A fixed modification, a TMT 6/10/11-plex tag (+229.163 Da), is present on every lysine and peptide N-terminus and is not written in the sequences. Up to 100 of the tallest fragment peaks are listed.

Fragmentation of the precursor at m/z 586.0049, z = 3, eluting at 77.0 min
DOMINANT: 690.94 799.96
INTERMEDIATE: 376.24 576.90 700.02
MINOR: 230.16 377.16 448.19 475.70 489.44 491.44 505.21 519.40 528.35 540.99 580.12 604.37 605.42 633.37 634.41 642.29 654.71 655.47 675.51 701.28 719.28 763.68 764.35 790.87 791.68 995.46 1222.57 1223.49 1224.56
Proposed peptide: FAQVVLQDLDK with a sodium ion in place of a proton (+21.982 Da); the site is not settled (low, 40%)
Observed mass: 1754.993 Da
Marked peaks:
376.24 y1 +K
491.44 y2 +D
604.37 y3 +L
576.90 b8^2
633.37 b9^2 +L
580.12 precursor-H2O^3
605.42 y3 13C

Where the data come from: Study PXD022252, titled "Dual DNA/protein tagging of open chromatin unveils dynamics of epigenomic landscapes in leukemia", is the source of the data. In terms of species, the sample is from Homo sapiens. The peptides come from proteins digested with trypsin. The measurements used LTQ Orbitrap as the mass spectrometer and CID for fragmentation. Fragment m/z values are accurate only to about 0.5.